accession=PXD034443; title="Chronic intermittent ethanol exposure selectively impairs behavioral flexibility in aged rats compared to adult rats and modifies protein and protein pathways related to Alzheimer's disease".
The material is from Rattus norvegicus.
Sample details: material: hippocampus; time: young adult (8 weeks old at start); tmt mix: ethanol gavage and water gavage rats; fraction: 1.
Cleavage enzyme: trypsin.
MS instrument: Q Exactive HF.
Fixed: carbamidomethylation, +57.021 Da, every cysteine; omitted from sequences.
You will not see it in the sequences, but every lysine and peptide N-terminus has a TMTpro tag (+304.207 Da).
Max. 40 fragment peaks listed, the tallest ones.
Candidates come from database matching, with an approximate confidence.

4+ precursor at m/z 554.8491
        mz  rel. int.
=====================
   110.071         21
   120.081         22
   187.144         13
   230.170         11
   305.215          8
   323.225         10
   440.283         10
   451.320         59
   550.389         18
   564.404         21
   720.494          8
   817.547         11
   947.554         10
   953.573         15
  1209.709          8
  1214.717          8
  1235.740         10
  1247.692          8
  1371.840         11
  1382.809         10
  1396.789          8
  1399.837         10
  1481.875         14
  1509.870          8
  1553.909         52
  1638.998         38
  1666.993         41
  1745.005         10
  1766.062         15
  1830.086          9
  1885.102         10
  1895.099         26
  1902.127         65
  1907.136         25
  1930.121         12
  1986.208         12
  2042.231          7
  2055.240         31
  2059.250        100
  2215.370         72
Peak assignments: 120.081 = F immonium, 305.215 = cleaved tag, 451.320 = y1+, 550.389 = y2+, 720.494 = y4+, 817.547 = y5+, 1235.740 = b5-NH3+, 1371.840 = a6+, 1382.809 = b6-NH3+, 1399.837 = b6+, 1553.909 = b8+, 1638.998 = a9+, 1666.993 = b9+, 1766.062 = b10+
First choice: KDRPFFPGLVK
Posterior probability: 0.98
Modified residues: only the fixed ones | Elemental formula: C87[13C]21H173N19[15N]6O23 | Theoretical neutral mass: 2215.3663 Da | Precursor error: +0.5 ppm | Share of listed intensity explained: 36% | Cleavages seen: 5 of 10 | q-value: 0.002 | From protein: Nucleoside diphosphate kinase B (Nme2, P19804) | Species: Rattus norvegicus | Neutral mass: 2215.367 Da | Termini: one end was not made by the enzyme | Residues the ladder does not order: K1-F6